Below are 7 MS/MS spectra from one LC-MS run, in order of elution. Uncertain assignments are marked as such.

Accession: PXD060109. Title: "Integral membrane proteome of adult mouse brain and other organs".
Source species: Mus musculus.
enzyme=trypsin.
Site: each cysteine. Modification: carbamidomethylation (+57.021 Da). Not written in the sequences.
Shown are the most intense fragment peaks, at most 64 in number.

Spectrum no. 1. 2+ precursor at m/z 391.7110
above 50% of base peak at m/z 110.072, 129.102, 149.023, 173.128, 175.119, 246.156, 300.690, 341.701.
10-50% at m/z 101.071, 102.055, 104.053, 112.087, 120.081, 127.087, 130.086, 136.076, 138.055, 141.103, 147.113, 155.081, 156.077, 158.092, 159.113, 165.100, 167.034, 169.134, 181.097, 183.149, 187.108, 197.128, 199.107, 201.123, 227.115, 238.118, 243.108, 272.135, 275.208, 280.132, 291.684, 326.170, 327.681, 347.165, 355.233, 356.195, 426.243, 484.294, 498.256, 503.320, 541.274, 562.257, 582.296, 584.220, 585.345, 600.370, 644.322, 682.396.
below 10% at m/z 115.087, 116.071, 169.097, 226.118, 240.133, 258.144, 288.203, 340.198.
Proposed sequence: LQDGPPR
Conf.: uncertain
Annotated peaks: imm(Q) 101.071 | imm(R-NH3) 112.087 | y1-NH3 158.092 | y1 175.119 | y6-H2O(2+) 326.170 | y4 426.243 | y5 541.274

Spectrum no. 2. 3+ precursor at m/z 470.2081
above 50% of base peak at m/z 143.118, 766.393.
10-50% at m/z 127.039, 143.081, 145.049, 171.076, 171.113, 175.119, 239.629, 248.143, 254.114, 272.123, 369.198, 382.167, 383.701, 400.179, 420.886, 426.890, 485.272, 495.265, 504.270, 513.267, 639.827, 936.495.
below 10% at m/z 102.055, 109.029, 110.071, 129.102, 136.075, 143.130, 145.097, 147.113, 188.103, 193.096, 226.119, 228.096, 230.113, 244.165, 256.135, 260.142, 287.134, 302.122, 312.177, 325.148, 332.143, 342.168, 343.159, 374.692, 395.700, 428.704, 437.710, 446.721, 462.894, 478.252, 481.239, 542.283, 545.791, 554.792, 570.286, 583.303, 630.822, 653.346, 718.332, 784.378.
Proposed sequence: unassigned

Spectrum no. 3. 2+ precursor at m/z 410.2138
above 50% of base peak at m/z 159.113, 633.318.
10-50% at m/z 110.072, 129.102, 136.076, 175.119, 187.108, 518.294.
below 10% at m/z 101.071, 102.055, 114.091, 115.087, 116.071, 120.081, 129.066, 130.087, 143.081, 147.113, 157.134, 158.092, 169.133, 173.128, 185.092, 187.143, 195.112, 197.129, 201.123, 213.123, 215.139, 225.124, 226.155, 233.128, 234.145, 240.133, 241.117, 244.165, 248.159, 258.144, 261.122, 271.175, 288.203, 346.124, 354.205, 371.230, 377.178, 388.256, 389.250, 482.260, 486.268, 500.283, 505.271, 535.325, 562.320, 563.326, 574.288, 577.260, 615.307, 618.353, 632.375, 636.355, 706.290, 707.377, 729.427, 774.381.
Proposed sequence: SVDETLR
Conf.: probable
Protein's organism: Mus musculus
Annotated peaks: imm(E) 102.055 | y1-NH3 158.092 | a2 159.113 | y1 175.119 | b2 187.108 | int(TL-CO) 187.143 | int(TL-H2O) 197.129 | int(TL) 215.139 | y2-NH3 271.175 | y2 288.203 | int(DET) 346.124 | y3 389.250 | y4-H2O 500.283 | y4 518.294 | y5-H2O 615.307 | y5 633.318

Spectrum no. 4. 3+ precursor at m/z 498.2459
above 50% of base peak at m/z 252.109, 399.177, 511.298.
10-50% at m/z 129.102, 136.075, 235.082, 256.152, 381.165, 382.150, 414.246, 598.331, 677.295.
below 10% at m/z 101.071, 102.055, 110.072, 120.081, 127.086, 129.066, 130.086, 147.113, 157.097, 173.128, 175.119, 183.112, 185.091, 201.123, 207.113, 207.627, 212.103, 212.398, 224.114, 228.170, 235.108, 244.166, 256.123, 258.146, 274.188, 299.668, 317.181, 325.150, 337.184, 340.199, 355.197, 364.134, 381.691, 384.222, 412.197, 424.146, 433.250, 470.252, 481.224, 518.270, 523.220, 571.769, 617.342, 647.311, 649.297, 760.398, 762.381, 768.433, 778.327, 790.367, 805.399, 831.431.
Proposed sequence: no reliable match

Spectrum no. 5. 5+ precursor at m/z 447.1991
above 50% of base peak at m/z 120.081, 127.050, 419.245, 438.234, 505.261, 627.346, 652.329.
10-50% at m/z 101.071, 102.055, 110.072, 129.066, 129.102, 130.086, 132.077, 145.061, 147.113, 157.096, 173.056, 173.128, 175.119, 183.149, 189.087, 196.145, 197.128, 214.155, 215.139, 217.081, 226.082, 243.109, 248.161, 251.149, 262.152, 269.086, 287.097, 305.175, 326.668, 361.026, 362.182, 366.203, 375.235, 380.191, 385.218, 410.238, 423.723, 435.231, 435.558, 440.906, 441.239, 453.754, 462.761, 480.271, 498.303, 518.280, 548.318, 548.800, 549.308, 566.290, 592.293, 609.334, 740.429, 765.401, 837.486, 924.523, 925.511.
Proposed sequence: no peptide assigned
Part of the spectrum fits: GDNQSPIELHTK (3+, m/z 446.89): y1 147.113 | b2 173.056 | y2 248.161 | b3 287.097 | y3 385.218 | y4 498.303 | y5 627.346 | y6 740.429 | y7 837.486

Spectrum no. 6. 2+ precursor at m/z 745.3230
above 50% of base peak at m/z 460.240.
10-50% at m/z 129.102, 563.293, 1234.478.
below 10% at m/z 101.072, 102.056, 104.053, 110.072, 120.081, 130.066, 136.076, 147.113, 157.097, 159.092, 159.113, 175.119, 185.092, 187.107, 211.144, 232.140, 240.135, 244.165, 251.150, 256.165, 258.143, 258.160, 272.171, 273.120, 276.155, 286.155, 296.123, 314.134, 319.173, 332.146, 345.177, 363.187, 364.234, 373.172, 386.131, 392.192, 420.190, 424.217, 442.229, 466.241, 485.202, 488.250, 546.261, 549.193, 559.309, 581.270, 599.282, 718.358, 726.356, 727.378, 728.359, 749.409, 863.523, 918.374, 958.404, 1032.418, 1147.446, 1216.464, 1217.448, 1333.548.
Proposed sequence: unknown

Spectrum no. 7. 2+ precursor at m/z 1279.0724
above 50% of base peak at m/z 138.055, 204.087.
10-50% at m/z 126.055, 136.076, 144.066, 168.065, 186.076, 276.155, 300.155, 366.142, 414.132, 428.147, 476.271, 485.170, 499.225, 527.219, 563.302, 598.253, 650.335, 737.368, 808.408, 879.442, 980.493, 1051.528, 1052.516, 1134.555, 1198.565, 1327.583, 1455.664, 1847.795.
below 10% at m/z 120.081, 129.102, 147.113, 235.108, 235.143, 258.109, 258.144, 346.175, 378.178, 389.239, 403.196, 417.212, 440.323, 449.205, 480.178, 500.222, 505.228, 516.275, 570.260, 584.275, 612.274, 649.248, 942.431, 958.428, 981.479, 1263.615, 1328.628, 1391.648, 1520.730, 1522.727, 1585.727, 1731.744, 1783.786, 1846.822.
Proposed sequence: not identified